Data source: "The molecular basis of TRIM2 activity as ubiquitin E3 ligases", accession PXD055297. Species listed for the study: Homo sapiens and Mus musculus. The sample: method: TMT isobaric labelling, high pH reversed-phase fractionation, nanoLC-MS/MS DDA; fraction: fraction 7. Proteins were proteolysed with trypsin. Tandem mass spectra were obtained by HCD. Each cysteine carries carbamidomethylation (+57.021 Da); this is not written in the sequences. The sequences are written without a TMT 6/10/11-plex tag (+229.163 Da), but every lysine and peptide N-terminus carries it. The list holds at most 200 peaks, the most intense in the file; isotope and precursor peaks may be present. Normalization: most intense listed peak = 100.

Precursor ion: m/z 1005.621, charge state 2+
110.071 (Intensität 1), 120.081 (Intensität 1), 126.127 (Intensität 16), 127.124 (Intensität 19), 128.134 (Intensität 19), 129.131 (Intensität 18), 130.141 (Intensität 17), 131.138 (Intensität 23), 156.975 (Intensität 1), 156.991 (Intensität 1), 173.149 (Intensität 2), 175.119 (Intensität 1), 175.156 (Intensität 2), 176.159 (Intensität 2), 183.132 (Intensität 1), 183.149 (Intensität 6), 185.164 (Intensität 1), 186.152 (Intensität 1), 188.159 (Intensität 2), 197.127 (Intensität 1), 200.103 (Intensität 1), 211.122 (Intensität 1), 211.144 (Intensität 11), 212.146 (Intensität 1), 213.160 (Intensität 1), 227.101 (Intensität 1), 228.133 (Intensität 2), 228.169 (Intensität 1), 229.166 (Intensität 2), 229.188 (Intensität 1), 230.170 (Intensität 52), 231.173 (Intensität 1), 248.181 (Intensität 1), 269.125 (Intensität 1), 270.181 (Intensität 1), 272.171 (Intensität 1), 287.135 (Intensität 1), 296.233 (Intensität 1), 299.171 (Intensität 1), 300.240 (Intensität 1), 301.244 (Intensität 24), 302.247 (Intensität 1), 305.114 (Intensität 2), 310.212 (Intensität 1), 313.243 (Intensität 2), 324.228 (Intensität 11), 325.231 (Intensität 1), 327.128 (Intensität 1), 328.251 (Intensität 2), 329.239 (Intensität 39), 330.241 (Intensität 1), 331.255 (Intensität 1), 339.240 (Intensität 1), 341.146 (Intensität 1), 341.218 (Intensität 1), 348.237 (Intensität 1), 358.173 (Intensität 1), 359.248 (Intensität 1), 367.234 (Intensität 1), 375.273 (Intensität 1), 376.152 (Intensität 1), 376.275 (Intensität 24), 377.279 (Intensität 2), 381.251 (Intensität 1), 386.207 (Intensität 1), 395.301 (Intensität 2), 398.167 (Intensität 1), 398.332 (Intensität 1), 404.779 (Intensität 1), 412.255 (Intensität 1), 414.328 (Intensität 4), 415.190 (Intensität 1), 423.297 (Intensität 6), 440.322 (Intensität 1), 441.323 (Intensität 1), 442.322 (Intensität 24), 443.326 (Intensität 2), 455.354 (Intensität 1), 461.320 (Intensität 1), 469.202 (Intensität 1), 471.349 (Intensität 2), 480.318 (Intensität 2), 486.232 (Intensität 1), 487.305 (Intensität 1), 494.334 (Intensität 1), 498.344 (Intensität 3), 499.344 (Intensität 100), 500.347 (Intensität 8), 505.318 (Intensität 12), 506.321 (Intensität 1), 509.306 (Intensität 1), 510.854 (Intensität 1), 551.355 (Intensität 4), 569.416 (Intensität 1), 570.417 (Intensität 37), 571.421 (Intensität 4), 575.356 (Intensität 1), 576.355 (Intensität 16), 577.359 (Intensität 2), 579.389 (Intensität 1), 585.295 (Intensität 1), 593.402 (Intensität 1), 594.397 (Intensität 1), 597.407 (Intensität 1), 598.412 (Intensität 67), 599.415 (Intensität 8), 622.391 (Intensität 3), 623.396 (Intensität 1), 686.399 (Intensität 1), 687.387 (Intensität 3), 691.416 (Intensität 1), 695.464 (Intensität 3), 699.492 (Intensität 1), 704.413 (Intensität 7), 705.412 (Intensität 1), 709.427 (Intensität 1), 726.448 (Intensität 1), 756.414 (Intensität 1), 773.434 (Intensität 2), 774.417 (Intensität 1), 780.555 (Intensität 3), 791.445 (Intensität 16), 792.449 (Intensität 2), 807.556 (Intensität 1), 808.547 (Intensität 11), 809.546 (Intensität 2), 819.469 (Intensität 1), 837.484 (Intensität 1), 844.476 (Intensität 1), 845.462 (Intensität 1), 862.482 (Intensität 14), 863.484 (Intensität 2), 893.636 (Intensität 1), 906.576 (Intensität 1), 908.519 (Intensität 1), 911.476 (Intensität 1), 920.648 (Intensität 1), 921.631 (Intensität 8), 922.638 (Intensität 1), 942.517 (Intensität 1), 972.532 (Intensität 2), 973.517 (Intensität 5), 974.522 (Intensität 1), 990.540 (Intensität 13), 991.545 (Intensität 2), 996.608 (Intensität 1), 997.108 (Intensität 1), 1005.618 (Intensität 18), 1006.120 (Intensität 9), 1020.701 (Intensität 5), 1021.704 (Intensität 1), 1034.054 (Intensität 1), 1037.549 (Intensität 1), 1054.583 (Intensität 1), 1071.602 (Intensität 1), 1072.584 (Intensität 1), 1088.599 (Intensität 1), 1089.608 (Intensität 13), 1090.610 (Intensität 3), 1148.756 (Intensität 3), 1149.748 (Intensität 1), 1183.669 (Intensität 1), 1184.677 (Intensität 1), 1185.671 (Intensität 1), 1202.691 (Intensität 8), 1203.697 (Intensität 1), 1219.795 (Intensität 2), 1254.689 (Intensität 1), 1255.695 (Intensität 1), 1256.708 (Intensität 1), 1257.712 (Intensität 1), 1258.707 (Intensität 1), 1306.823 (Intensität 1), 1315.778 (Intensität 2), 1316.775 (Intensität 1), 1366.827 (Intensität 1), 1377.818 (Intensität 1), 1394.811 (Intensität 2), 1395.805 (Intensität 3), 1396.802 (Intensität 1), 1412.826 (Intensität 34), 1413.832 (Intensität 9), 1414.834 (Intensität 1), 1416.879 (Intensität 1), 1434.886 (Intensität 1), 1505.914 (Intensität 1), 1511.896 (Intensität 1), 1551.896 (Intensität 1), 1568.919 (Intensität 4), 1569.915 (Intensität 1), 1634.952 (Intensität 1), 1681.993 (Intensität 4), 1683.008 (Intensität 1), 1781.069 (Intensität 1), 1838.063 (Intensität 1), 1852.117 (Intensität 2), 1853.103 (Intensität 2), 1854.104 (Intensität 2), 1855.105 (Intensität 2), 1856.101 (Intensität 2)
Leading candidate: VLGVPIIVQASQAEK
Chance of being right: 0.99
Modifications: only the fixed ones; Calculated mass: 2009.2291 Da; Bonds covered: 14 of 14; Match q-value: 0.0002; Precursor neutral mass: 2009.227 Da; Order not shown by the fragments: none
Fragment matches: y1 at 376.28; y2 at 505.32; y3 at 576.36; y4 at 704.41; y5 at 791.45; y6 at 862.48; y7 at 990.54; y8 at 1089.61; y9 at 1202.69; y10 at 1315.78; y11 at 1412.83; y12 at 1511.90; y13 at 1568.92; y14 at 1681.99; b1 at 329.24; b2 at 442.32; b3 at 499.34; b4 at 598.41; b5 at 695.46; b6 at 808.55; b7 at 921.63; b8 at 1020.70; b9 at 1148.76; b10 at 1219.80; b11 at 1306.82; b12 at 1434.89; b13 at 1505.91; b14 at 1634.95; y1-NH3 at 359.25; y2-H2O at 487.31; y4-H2O at 686.40; y4-NH3 at 687.39; y5-H2O at 773.43; y5-NH3 at 774.42; y6-H2O at 844.48; y6-NH3 at 845.46; y7-H2O at 972.53; y7-NH3 at 973.52; y8-H2O at 1071.60; y8-NH3 at 1072.58; y9-H2O at 1184.68; y11-H2O at 1394.81; y11-NH3 at 1395.81; y13-NH3 at 1551.90; b12-H2O at 1416.88; a1 at 301.24; a2 at 414.33; a3 at 471.35; a4 at 570.42; a6 at 780.56; a7 at 893.64; precursor-H2O++ at 996.61; precursor-NH3++ at 997.11; precursor++ at 1005.62; int PI-CO at 183.15; int IV-CO at 185.16; int VP at 197.13; int QA at 200.10; int PI at 211.14; int IV at 213.16; int VQ at 228.13; int QAS-H2O at 269.13; int LGV at 270.18; int QAS at 287.14; int VQA at 299.17; int VPI at 310.21; int PII at 324.23; int IVQ at 341.22; int ASQA at 358.17; int LGVP at 367.23; int IVQA at 412.26; int QASQ at 415.19; int VPII at 423.30; int PIIVQ at 551.36; int PIIVQA at 622.39; whole tag at 230.17; reporter ion at 126.13; reporter ion at 127.12; reporter ion at 128.13; reporter ion at 129.13; reporter ion at 130.14; reporter ion at 131.14; int PI 13C at 212.15; whole tag 13C at 231.17; a1 13C at 302.25; int PII 13C at 325.23; b1 13C at 330.24; y1 13C at 377.28; b2 13C at 443.33; b3 13C at 500.35; y2 13C at 506.32; a4 13C at 571.42; y3 13C at 577.36; b4 13C at 599.42; int PIIVQA 13C at 623.40; y4 13C at 705.41; y5 13C at 792.45; b6 13C at 809.55; y6 13C at 863.48; b7 13C at 922.64; y7-NH3 13C at 974.52; y7 13C at 991.55; precursor++ 13C at 1006.12; b8 13C at 1021.70; y8 13C at 1090.61; y9-H2O 13C at 1185.67; y9 13C at 1203.70; y10 13C at 1316.78; y11-NH3 13C at 1396.80; y11 13C at 1413.83; y11 13C2 at 1414.83; y13 13C at 1569.92; y14 13C at 1683.01